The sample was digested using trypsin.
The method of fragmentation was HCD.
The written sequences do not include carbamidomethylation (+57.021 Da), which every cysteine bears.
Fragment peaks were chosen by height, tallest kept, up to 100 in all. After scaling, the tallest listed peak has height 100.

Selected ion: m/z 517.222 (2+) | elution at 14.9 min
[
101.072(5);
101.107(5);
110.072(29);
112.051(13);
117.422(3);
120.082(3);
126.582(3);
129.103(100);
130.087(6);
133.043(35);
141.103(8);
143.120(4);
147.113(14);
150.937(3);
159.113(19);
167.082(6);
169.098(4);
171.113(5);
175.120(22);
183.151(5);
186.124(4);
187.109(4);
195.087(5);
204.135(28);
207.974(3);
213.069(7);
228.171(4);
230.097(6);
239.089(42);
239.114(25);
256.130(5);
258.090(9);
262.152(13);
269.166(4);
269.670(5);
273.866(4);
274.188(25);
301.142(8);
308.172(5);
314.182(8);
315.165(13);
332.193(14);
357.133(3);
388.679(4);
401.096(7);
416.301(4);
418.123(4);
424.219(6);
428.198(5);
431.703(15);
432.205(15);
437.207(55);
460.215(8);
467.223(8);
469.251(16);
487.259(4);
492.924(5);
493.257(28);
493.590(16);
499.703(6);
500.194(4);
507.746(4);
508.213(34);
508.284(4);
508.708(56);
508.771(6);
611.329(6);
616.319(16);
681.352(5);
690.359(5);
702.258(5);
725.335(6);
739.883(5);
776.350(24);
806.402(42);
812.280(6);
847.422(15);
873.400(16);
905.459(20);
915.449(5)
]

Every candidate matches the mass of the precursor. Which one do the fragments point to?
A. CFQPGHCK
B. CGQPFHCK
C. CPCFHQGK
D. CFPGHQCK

Candidate C. How many b and y ions does each candidate match? 3 for A, 3 for B, 12 for C and 3 for D.

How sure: near certain, 99%
Fragment assignments: y1-H2O (129.103); precursor-NH3 2+ (508.708); y7 2+ (437.207); a1 (133.043); precursor-H2O 2+ (508.213); imm(H) (110.072); y2 (204.135); y6 (776.350); y7 (873.400); y4 (469.251); y5 (616.319); y1 (147.113); y3 (332.193); y3-NH3 (315.165); b2 (258.090); y3-H2O (314.182); a2 (230.097); y1-NH3 (130.087); imm(K) (101.107); imm(Q) (101.072); b5 (702.258); y2-NH3 (187.109); b3 (418.123); y2-H2O (186.124); y6 2+ (388.679); imm(F) (120.082)